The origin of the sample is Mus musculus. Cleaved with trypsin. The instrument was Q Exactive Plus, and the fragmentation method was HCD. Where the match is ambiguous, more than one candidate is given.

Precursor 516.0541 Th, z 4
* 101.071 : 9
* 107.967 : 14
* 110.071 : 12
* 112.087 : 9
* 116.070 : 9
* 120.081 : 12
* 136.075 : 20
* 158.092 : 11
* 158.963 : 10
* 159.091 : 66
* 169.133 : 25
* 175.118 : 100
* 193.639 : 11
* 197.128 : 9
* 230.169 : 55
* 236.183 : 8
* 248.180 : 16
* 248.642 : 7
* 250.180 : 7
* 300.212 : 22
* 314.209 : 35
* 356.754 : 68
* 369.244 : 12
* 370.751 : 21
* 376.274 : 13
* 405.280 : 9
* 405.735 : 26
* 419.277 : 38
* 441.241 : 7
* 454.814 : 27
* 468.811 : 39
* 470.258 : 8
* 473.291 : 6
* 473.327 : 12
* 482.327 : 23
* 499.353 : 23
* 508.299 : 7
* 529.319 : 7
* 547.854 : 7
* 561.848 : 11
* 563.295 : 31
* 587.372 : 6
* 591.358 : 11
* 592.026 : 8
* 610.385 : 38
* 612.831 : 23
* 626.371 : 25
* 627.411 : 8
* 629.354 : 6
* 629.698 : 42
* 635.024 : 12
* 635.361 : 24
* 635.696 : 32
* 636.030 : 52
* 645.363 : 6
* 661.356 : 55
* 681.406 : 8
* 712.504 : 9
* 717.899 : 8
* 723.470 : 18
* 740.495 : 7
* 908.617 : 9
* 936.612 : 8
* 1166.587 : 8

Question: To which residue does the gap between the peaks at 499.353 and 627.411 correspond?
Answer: The match is glutamine (Q): gap 128.058, residue mass 128.059.

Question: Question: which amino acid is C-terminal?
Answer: R (arginine).

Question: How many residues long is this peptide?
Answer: 12 residues long.

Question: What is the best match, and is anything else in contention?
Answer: [TMT6plex]-RLQLPVWEYK[TMT6plex]DR
Assignment confidence: 99%

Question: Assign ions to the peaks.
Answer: 175.118 (y1); 159.091 (W immonium); 230.169 (intact tag); 661.356 (y8(2+)); 629.698 (b11(3+)); 468.811 (b6(2+)); 610.385 (b3-NH3); 419.277 (b5(2+)); 314.209 (b3(2+)); 563.295 (y6(2+)); 405.735 (y4(2+)); 626.371 (b8(2+)); 169.133 (internal PV-CO); 482.327 (b2-NH3); 612.831 (y7(2+)); 499.353 (b2); 370.751 (b4(2+)); 136.075 (Y immonium); 723.470 (b4-NH3); 193.639 (b1(2+)); 561.848 (b7(2+)); 591.358 (b10(3+)); 158.092 (y1-NH3); 712.504 (a4); 197.128 (internal PV); 101.071 (Q immonium); 112.087 (R-NH3 immonium); 908.617 (a6); 936.612 (b6); 470.258 (y5(2+)); 627.411 (b3); 717.899 (y9(2+)); 740.495 (b4); 250.180 (b2(2+)); 441.241 (y8(3+)); 473.291 (internal K[TMT6plex]D)

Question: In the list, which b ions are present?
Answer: b1, b2, b3, b4, b5, b6, b7, b8, b10 and b11.